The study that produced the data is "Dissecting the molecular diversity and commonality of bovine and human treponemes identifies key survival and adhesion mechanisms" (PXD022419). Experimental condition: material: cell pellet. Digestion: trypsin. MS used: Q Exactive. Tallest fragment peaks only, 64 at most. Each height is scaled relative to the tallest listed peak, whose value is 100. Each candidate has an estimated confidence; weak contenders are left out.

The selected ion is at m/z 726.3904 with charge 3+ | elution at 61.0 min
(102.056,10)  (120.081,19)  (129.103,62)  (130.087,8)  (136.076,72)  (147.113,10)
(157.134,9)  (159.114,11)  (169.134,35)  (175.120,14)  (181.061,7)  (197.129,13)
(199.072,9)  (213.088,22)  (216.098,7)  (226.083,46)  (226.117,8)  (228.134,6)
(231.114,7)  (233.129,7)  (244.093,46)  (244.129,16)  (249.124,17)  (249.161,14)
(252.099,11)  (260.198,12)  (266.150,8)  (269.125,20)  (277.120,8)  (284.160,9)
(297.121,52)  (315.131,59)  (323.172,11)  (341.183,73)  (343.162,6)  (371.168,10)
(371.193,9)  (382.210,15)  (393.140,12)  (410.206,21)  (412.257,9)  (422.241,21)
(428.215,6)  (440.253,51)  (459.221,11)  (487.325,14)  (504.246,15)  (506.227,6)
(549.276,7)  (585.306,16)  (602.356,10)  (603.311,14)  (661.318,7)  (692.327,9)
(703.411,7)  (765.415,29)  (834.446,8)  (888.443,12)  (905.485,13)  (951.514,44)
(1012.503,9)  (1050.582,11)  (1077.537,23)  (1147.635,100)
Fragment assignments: 147.11 is y1, 260.20 is y2, 487.33 is y4, 602.36 is y5, 765.42 is y6, 951.51 is y8, 1050.58 is y9, 1147.64 is y10, 244.09 is b2, 315.13 is b3, 428.22 is b4, 129.10 is y1-H2O, 130.09 is y1-NH3, 226.08 is b2-H2O, 297.12 is b3-H2O, 410.21 is b4-H2O, 1012.50 is b9-H2O, 102.06 is a1, 216.10 is a2, 169.13 is int(VP-CO), 197.13 is int(VP), 213.09 is int(PD), 228.13 is int(NL), 244.13 is int(DK), 266.15 is int(PVS-H2O), 284.16 is int(PVS), 341.18 is int(PDK), 343.16 is int(DNL), 393.14 is int(YDN), 440.25 is int(PDKV), 504.25 is int(YPDK), 506.23 is int(YDNL), 661.32 is int(PVSVYD), 136.08 is imm(Y)
Interpretation: ENALYPDKVPVSVYDNLIK
Confidence in the match: confident, 99%
Formula: C100H157N23O31
Theoretical neutral mass: 2176.1416 Da
Precursor mass error: +3.6 ppm
Backbone bonds with an ion: 11 of 18
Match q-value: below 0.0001
Source protein: Oligopeptidase F (pepF, A0A0B7GXV6)
Precursor neutral mass: 2176.149 Da
Stretches of unproven order: E1-N2, Y5-V9, S12-V13, N16-L17
Probable second peptide in the scan: EFVGDAMSLVTQR (2+, m/z 726.86): 175.12 is y1, 277.12 is b2, 703.41 is y6, 834.45 is y7, 905.49 is y8, 1077.54 is y10